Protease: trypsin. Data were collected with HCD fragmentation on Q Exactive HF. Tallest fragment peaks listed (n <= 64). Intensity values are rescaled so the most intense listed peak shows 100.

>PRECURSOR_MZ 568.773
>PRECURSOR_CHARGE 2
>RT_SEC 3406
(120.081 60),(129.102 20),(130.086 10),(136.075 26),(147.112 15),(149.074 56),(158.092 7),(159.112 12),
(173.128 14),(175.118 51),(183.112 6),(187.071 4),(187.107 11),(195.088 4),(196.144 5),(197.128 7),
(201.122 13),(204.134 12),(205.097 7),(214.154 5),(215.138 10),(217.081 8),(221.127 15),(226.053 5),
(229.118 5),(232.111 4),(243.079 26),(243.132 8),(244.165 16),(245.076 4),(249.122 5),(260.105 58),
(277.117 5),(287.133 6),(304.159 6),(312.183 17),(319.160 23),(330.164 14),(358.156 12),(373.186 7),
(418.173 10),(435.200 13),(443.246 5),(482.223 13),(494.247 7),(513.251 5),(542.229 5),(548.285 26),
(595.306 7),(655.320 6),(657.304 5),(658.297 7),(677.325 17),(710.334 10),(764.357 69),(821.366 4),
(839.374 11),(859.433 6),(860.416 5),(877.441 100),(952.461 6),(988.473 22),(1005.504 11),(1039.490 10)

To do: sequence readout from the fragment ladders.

Converting the precursor at m/z 568.773 (2+) to neutral mass gives 1135.531 Da.

We read the y series from the C-terminus, starting from water plus a proton (19.018):
y1 175.118: +156.100 = R
y2 304.159: +129.041 = E
y3 435.200: +131.041 = M
y4 548.285: +113.085 = L/I
y5 677.325: +129.040 = E
y6 764.357: +87.032 = S
y7 877.441: +113.084 = L/I
y8 1005.504: +128.063 = Q
Subtracting the last y ion from MH+: 131.03 = M

For the b series, read from the N-terminus and start from a proton (1.007):
b2 260.105: +259.098 = a mass that would fit C(+57.02) + V, or M + Q
b3 373.186: +113.081 = L/I

Matched peptide: MQLSEIMER. Calculated mass: 1135.537 Da. The mass differences alone cannot distinguish L from I.

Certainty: 99%
Fragment assignments: 158.09 is y1-NH3, 173.13 is internal-LS-CO, 175.12 is y1, 183.11 is internal-LS-H2O, 201.12 is internal-LS, 215.14 is internal-EI-CO, 217.08 is internal-SE, 232.11 is a2, 243.08 is b2-NH3, 243.13 is internal-EI, 260.11 is b2, 287.13 is y2-NH3, 304.16 is y2, 330.16 is y5-H2O²⁺, 373.19 is b3, 418.17 is y3-NH3, 435.20 is y3, 443.25 is internal-LSEI, 494.25 is y8-H2O²⁺, 548.29 is y4, 677.33 is y5, 764.36 is y6, 859.43 is y7-H2O, 860.42 is y7-NH3, 877.44 is y7, 988.47 is y8-NH3, 1005.50 is y8